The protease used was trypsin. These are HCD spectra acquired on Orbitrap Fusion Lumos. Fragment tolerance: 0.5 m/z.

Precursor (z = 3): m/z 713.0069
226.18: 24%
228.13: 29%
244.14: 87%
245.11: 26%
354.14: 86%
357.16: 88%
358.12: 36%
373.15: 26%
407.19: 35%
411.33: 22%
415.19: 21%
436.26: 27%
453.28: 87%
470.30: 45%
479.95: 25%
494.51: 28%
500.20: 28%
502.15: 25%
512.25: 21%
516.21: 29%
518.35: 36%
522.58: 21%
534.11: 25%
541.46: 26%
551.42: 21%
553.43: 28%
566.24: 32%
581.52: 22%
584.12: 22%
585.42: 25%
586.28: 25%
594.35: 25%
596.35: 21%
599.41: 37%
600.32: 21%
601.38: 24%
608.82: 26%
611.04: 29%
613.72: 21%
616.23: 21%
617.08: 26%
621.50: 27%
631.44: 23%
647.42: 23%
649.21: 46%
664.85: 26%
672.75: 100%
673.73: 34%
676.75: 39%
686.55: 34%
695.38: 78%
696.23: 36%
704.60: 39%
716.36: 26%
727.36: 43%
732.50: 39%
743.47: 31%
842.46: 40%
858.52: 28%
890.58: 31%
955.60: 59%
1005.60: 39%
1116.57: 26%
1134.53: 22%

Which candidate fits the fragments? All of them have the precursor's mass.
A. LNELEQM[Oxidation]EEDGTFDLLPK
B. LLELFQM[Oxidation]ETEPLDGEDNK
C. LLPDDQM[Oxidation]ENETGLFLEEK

LNELEQM[Oxidation]EEDGTFDLLPK, choice A. The counts of b and y ions that match are 12 for A, 2 for B and 3 for C.

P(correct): 0.99
Ion assignments: 226.18 y2-H2O, 228.13 b2, 244.14 y2, 357.16 y3 or b3, 470.30 y4 or b4, 585.42 y5, 599.41 b5, 727.36 b6, 732.50 y6, 890.58 y8, 955.60 y16 2+, 1005.60 y9, 1134.53 y10